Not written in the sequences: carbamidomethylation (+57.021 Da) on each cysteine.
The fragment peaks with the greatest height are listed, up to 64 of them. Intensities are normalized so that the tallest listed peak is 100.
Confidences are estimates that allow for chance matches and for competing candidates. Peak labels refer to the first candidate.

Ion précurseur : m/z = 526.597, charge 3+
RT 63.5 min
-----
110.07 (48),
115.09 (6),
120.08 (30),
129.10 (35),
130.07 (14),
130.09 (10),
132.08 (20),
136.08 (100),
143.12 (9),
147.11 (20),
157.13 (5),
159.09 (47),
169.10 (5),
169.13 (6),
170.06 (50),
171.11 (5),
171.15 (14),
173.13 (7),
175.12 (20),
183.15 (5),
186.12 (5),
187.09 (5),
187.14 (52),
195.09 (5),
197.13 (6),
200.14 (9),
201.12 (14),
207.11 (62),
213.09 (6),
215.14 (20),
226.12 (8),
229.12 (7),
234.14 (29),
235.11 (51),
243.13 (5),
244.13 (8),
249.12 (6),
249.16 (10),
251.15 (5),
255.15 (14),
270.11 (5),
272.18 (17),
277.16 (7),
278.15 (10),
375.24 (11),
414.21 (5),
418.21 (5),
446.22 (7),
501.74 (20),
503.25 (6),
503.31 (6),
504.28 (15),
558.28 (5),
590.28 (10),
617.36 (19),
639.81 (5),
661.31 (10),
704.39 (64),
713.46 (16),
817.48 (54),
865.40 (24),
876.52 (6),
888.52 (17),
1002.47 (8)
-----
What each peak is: y1 (147.11); y2 (234.14); y4 (446.22); y5 (503.25); y6 (590.28); y7 (661.31); y9 (865.40); y10 (1002.47); y10++ (501.74); y11++ (558.28); y12++ (639.81); y1-H2O (129.10); y1-NH3 (130.09); a2 (272.18); internal GPD (270.11); internal YLH (414.21); imm. H (110.07); imm. F (120.08); imm. Y (136.08); imm. W (159.09)
Match: WLYLHGFASGPDSK
Certainty: 0.99
Formula: C75H104N18O20
Matched intensity: 39%
Backbone bonds with an ion: 10 of 13
Protein: Esterase (MXAN_7013, Q1CWU7)
Taxon: Myxococcus xanthus

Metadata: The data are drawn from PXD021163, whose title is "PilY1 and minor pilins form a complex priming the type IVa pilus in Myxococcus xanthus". The material is from Myxococcus xanthus DK 1622. The sample: strain: DK1622 derivative. Protease used: trypsin. Which instrument? Q Exactive.